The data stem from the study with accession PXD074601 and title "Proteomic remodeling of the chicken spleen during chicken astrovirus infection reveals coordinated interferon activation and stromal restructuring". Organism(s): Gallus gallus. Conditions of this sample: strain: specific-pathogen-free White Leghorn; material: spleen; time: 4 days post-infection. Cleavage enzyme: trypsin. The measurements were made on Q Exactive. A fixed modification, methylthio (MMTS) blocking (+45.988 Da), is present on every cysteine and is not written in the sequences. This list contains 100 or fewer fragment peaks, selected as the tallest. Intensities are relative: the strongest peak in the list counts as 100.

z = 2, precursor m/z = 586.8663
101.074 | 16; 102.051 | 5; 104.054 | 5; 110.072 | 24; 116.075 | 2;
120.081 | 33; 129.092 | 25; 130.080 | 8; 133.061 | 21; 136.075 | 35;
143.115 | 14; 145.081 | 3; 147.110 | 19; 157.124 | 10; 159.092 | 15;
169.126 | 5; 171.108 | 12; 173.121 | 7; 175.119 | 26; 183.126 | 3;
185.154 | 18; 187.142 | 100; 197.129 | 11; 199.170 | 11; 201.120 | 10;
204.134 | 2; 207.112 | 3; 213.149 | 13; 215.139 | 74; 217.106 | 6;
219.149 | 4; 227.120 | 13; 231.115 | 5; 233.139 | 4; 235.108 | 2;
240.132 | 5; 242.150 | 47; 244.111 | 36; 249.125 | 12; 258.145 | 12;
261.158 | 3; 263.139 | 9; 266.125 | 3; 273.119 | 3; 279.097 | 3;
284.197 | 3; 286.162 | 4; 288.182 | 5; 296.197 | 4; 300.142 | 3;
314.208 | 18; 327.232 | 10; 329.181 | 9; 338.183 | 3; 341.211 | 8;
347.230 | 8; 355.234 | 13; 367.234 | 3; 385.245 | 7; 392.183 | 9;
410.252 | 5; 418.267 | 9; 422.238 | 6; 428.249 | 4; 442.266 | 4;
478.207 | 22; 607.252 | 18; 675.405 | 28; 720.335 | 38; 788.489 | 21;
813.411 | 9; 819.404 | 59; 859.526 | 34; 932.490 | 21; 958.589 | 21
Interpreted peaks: 347.230 -> y3 +VTK, 418.267 -> y4 +A, 675.405 -> y7 +GSL, 788.489 -> y8 +L, 859.526 -> y9 +A, 958.589 -> y10 +V, 215.139 -> b2 +TL, 314.208 -> b3 +V, 385.245 -> b4 +A, 197.129 -> b2-18, 296.197 -> b3-18, 367.234 -> b4-18, 187.142 -> a2, 240.132 -> internal LGS-18, 258.145 -> internal LGS, 284.197 -> internal LVA, 329.181 -> internal ALGS
ID: TLVALGSLAVTK
Conf.: 99%
Could also be: -
Molecular formula: C53H97N13O16 | Calculated mass: 1171.7176 Da | Precursor mass error: +0.4 ppm | Explained intensity: 33% | Backbone bonds with an ion: 6 of 11 | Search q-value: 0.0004 | Species: Gallus gallus | Precursor neutral mass: 1171.718 Da
Another precursor seems to contribute: GALIVLEGMDR [z=2] - 175.119 -> y1, 242.150 -> b3, 355.234 -> b4, 478.207 -> y4, 607.252 -> y5, 720.335 -> y6, 819.404 -> y7, 932.490 -> y8